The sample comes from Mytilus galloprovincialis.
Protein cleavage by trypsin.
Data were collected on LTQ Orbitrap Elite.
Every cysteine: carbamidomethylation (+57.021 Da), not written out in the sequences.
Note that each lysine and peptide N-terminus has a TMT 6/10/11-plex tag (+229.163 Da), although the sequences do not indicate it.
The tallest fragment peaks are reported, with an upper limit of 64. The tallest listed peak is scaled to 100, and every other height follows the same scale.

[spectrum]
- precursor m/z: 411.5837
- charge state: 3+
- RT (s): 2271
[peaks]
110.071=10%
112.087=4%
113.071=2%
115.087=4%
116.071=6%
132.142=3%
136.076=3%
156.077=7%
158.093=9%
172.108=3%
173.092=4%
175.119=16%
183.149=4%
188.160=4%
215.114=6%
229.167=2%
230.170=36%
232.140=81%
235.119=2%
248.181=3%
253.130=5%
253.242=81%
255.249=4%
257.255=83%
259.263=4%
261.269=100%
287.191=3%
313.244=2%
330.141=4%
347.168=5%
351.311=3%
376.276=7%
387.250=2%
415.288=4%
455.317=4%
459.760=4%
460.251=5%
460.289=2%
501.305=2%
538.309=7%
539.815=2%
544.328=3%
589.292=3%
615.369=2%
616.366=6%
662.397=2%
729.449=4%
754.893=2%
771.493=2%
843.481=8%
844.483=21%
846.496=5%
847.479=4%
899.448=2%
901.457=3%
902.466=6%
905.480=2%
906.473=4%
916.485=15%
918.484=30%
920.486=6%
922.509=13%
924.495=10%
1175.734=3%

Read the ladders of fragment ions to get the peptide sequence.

Precursor m/z 411.5837, charge 3+, neutral mass 1231.729 Da.

y series | from C-terminus | start H2O + H+ (19.018):
y1 175.119: +156.101 = R
y2 232.140: +57.021 = G
y3 347.168: +115.028 = D
y4 460.251: +113.083 = L/I
y5 589.292: +129.041 = E
Last y ion to whole peptide (MH+): 643.44 = a gap that may be G + K(+229.16), after taking off the terminal +229.16 (this step gives no order)

Reading, N- to C-terminus: {643.44}ELDGR (unresolved stretches are given as masses). L stands for leucine or isoleucine, which have the same mass.

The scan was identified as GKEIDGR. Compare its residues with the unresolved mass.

643.44 = (tmt)-GK(tmt) (calculated 643.442)
The peptide's calculated mass is 1231.729 Da.

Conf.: 99%
Ions assigned: imm(R-17) = 112.087, y1-17 = 158.093, y1 = 175.119, y2-17 = 215.114, cleaved tag = 230.170, y2 = 232.140, b1 = 287.191, y3-17 = 330.141, y3 = 347.168, b3^2 = 387.250, y4 = 460.251, b5^2 = 501.305, y5 = 589.292